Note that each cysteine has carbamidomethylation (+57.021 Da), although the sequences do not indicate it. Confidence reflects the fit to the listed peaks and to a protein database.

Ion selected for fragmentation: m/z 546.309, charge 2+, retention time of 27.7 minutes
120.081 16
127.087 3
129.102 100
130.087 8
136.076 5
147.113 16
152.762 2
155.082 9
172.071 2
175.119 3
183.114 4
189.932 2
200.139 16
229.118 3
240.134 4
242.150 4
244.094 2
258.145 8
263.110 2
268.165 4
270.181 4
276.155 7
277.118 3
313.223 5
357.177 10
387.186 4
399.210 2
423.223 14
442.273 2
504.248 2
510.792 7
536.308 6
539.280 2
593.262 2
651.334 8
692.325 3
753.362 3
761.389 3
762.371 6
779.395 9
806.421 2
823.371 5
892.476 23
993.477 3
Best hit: AKLQDIFEK
How sure: 0.99
Could also be: none
Modifications: none; Matched intensity: 81%; Bonds covered: 8 of 8; Neutral mass: 1090.603 Da; Specificity: one end was not made by the enzyme
Matched peaks: 147.113 y1, 276.155 y2, 423.223 y3, 536.308 y4, 651.334 y5, 779.395 y6, 892.476 y7, 510.792 y8++, 200.139 b2, 313.223 b3, 129.102 y1-H2O, 130.087 y1-NH3, 258.145 y2-H2O, 761.389 y6-H2O, 762.371 y6-NH3, 183.114 b2-NH3, 539.280 b5-NH3, 229.118 internal-DI, 242.150 internal-LQ, 244.094 internal-QD, 277.118 internal-FE, 357.177 internal-LQD, 504.248 internal-QDIF, 120.081 Imm-F

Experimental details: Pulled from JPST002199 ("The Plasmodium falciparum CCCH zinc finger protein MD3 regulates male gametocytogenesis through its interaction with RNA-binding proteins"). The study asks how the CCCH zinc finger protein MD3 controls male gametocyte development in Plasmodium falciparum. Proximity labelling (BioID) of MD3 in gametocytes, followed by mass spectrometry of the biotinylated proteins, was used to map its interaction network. Protein digestion was performed with trypsin. Peptides were fragmented with HCD.